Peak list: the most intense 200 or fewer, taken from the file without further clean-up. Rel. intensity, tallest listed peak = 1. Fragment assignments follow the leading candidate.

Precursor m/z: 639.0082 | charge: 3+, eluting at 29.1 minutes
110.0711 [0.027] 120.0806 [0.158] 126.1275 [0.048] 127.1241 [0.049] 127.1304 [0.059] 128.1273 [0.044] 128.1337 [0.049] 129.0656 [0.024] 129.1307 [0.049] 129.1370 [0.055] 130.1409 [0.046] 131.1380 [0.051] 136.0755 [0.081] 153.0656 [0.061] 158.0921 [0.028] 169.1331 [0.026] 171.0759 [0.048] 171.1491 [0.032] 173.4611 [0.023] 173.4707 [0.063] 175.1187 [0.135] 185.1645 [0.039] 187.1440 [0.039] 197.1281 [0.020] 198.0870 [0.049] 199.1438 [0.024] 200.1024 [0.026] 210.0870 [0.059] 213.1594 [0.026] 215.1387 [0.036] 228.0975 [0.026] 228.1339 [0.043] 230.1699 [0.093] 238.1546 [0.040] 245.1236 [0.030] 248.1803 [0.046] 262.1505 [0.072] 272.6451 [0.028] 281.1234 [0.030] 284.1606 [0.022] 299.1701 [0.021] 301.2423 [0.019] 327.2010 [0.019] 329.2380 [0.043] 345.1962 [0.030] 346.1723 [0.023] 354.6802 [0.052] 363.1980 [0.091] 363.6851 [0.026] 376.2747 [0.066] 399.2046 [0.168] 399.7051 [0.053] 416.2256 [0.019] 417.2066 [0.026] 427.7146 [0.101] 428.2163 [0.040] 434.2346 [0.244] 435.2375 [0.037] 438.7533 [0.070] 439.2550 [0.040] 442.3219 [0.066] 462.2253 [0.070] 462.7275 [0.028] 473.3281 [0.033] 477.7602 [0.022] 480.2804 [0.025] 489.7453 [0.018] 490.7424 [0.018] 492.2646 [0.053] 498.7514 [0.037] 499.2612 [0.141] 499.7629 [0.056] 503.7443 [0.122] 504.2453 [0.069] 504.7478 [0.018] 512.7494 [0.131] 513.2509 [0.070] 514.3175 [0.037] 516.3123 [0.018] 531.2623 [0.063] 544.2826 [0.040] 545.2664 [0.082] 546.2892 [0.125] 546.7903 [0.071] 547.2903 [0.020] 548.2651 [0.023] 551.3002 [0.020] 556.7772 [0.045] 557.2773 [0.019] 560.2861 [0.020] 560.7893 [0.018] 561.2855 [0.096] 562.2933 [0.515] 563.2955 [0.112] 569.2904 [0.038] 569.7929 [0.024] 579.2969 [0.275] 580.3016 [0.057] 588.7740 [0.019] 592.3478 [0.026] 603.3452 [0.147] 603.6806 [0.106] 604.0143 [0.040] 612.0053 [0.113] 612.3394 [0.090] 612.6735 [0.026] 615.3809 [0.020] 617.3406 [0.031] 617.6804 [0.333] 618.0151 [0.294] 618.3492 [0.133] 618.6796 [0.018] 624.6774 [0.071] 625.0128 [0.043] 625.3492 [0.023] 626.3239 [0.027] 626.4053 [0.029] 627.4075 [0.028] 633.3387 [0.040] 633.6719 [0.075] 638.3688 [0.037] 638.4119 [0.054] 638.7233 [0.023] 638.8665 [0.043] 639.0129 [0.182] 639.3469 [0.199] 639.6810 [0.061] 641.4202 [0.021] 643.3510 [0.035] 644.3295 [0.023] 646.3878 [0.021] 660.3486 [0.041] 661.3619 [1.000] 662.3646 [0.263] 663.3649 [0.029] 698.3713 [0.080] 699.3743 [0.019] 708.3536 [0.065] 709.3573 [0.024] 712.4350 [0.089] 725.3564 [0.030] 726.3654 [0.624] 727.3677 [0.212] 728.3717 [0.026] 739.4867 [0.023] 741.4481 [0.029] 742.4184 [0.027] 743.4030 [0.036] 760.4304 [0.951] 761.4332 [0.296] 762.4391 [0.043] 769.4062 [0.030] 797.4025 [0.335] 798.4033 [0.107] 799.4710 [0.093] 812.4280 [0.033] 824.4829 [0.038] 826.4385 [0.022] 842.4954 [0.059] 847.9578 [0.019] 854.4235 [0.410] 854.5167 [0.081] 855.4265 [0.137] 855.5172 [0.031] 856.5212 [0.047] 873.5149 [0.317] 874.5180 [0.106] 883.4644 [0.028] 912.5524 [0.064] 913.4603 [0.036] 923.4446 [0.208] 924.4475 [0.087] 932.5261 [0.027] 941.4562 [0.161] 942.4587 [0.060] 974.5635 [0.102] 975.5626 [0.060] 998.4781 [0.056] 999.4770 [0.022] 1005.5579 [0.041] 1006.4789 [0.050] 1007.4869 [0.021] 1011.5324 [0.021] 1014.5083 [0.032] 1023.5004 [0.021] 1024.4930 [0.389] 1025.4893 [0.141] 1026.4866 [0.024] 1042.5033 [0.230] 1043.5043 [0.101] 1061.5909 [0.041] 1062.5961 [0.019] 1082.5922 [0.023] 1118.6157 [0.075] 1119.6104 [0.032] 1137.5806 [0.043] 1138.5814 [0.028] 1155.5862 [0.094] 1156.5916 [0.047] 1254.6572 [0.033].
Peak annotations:
y1+	175.1187
y2+	262.1505
y3+	363.1980
y4+	434.2346
y5+	562.2933
y6+	661.3619
y7+	760.4304
y8+	873.5149
y9+	974.5635
y10+	1061.5909
y11+	1118.6157
b1+	345.1962
b2+	492.2646
b3+	579.2969
b4+	726.3654
b5+	797.4025
b6+	854.4235
b7+	941.4562
b8+	1042.5033
b9+	1155.5862
b10+	1254.6572
y1-NH3+	158.0921
y2-NH3+	245.1236
y3-NH3+	346.1723
y4-H2O+	416.2256
y4-NH3+	417.2066
y5-H2O+	544.2826
y5-NH3+	545.2664
y5-H2O++	272.6451
y6-H2O+	643.3510
y6-NH3+	644.3295
y7-H2O+	742.4184
y7-NH3+	743.4030
y13-NH3++	660.3486
b3-H2O+	561.2855
b4-H2O+	708.3536
b7-H2O+	923.4446
b8-H2O+	1024.4930
b9-H2O+	1137.5806
a3+	551.3002
a4+	698.3713
a5+	769.4062
a7+	913.4603
a8+	1014.5083
precursor-NH3+++	633.3387
precursor+++	639.0129
internal AG	129.0656
internal VV-CO	171.1491
internal LV-CO	185.1645
internal TL-CO	187.1440
internal TL-H2O	197.1281
internal VV	199.1438
internal QA	200.1024
internal LV	213.1594
internal TL	215.1387
internal VQ	228.1339
internal VQA	299.1701
internal VVQ	327.2010
F immonium	120.0806
cleaved tag	230.1699
reporter ion	126.1275
reporter ion	127.1241
reporter ion	127.1304
reporter ion	128.1273
reporter ion	128.1337
reporter ion	129.1307
reporter ion	129.1370
reporter ion	130.1409
reporter ion	131.1380
y4+ iso1	435.2375
y5+ iso1	563.2955
b3+ iso1	580.3016
precursor-NH3+++ iso1	633.6719
precursor+++ iso1	639.3469
precursor+++ iso2	639.6810
y6+ iso1	662.3646
y6+ iso2	663.3649
a4+ iso1	699.3743
b4-H2O+ iso1	709.3573
b4+ iso1	727.3677
b4+ iso2	728.3717
y7+ iso1	761.4332
y7+ iso2	762.4391
b5+ iso1	798.4033
b6+ iso1	855.4265
y8+ iso1	874.5180
b7-H2O+ iso1	924.4475
b7+ iso1	942.4587
y9+ iso1	975.5626
b8-H2O+ iso1	1025.4893
b8-H2O+ iso2	1026.4866
b8+ iso1	1043.5043
y10+ iso1	1062.5961
y11+ iso1	1119.6104
b9-H2O+ iso1	1138.5814
b9+ iso1	1156.5916
Candidate peptides:
1) (+229.16)-DFSFAGSTLVVQATSR - firm, 99%
Modified residues: a TMT 6/10/11-plex tag on the N-terminus
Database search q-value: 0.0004
Protein match: C2H2-type domain-containing protein (CTHT_0063690, G0SEG7)
Protein's organism: Chaetomium thermophilum
Neutral mass: 1914.003 Da
Order not fixed by the main ion series: none

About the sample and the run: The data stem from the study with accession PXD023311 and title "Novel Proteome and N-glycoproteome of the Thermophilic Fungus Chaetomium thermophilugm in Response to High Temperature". This sample is of Thermochaetoides thermophila origin. Digest: trypsin. Precursors were fragmented using HCD; instrument: Q Exactive Plus.